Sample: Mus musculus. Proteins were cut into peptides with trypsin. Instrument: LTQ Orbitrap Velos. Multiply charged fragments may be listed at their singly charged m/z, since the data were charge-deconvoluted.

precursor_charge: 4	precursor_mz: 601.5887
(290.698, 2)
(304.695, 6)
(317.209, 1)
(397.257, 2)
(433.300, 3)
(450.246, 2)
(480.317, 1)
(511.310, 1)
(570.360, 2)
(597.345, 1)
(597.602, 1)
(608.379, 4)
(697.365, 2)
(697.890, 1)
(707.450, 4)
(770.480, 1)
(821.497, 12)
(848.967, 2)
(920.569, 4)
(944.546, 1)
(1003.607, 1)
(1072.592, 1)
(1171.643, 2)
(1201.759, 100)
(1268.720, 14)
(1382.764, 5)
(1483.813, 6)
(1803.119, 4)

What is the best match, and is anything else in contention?
[TMT6plex]-HLQVNVTNPVQC[Propionamide]SLHGK[TMT6plex] [99%]

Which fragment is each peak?
433.300 -> y2, 570.360 -> y3, 770.480 -> y5, 944.546 -> y6, 1072.592 -> y7, 1171.643 -> y8, 1268.720 -> y9, 1382.764 -> y10, 1483.813 -> y11, 848.967 -> y13^2, 480.317 -> b2, 608.379 -> b3, 304.695 -> b3^2, 707.450 -> b4, 821.497 -> b5, 920.569 -> b6, 511.310 -> b7^2, 1003.607 -> b7-18, 597.345 -> parent-17^4

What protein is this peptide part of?
Unconventional myosin-Id (Myo1d, Q5SYD0), residues 959 to 975.